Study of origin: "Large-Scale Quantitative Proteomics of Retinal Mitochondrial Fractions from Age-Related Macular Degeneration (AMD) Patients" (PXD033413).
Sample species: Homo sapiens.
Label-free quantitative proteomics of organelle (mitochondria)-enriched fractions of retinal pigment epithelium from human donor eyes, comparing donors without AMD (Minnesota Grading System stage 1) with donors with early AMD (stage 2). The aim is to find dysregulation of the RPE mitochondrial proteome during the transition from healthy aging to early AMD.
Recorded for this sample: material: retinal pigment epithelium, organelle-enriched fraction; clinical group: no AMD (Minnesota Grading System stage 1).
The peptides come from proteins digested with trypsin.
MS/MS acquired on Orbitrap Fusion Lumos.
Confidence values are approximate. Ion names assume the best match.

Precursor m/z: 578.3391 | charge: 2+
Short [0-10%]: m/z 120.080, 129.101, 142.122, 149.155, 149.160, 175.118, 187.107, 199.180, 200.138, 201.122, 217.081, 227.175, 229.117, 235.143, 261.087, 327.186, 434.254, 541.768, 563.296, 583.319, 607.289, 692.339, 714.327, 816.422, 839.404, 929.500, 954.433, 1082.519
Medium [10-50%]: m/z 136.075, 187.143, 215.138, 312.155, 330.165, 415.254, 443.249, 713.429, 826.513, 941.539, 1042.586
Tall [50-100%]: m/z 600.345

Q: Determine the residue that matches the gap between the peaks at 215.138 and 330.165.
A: Gap: 115.027 | Match: aspartate (D) | Residue mass: 115.027

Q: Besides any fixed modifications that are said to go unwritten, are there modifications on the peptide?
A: None.

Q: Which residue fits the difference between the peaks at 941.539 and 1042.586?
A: The match is threonine (T): gap 101.047, residue mass 101.048.

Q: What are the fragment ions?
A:
175.118 → y1 +R
600.345 → y5
713.429 → y6 +L
826.513 → y7 +L
941.539 → y8 +D
1042.586 → y9 +T
215.138 → b2 +IT
330.165 → b3 +D
443.249 → b4 +L
583.319 → y5-NH3
312.155 → b3-H2O
187.143 → a2
415.254 → a4
199.180 → int(LL-CO)
201.122 → int(DL-CO)
217.081 → int(TD)
227.175 → int(LL)
229.117 → int(DL)

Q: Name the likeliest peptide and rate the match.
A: ITDLLPNITR, 99%